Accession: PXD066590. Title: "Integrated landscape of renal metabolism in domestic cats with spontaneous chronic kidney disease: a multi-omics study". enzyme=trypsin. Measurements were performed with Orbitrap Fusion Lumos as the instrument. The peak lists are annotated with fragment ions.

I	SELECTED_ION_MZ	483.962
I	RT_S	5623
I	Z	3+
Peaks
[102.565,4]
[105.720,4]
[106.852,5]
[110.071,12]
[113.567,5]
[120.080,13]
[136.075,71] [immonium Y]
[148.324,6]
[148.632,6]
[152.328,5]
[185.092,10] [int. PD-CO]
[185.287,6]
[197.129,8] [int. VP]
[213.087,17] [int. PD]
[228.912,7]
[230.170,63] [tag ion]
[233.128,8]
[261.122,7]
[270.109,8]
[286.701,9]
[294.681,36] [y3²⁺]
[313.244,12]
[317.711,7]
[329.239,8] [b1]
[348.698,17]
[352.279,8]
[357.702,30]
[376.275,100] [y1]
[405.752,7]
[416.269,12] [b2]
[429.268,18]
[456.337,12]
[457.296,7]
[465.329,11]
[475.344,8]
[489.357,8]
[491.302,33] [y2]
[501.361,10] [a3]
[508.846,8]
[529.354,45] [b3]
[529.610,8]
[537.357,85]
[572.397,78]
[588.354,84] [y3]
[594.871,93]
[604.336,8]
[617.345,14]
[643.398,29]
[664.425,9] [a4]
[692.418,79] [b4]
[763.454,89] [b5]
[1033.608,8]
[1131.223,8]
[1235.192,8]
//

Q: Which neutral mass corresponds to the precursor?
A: 1448.864 Da, where the mass equals 3 times (m/z − 1.00728).

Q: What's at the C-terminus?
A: K, lysine.

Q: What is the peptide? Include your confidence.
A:
- (+229.16)-VSIYAVPDK(+229.16) (99%)

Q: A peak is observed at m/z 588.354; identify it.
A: What appears at m/z 588.354 is y3, namely the last 3 residues (PDK), charge 1+.

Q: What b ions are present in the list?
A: b1, b2, b3, b4 and b5.

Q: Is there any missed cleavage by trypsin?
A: Count: 0.